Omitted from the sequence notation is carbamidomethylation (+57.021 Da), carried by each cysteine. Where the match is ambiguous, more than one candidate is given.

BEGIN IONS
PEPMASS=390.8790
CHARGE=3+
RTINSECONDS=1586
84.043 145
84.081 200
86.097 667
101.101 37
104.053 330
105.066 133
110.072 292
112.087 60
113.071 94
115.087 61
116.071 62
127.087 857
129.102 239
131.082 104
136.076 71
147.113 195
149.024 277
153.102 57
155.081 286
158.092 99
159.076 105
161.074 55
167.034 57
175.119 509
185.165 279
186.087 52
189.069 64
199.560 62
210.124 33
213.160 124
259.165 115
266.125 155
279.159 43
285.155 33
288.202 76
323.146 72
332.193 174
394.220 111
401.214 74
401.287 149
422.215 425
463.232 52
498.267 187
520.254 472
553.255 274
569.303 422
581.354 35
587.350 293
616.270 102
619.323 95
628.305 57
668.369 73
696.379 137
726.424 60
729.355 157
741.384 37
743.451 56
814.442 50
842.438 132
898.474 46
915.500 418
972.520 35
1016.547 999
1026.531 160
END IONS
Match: GPTGDRGELLR
Confidence: 0.99
PTMs: none | Formula: C48H83N17O17 | Calculated monoisotopic mass: 1169.6153 Da | Bond coverage: 7 of 10 | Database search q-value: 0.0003 | Taxon: Schistosoma mansoni | Neutral mass: 1169.615 Da
Fragment ions: Imm-E-H2O = 84.043, Imm-L/I = 86.097, Imm-R-NH3 = 112.087, a2 = 127.087, b2 = 155.081, y1-NH3 = 158.092, y1 = 175.119, y2 = 288.202, y3 = 401.287, y5 = 587.350, y6-NH3 = 726.424, y6 = 743.451, y8-NH3 = 898.474, y8 = 915.500, y9 = 1016.547

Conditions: The sample was prepared from Schistosoma mansoni. The sample: material: esophageal fragment; time: adult, 45 days after mouse infection. Proteins were cut into peptides with trypsin.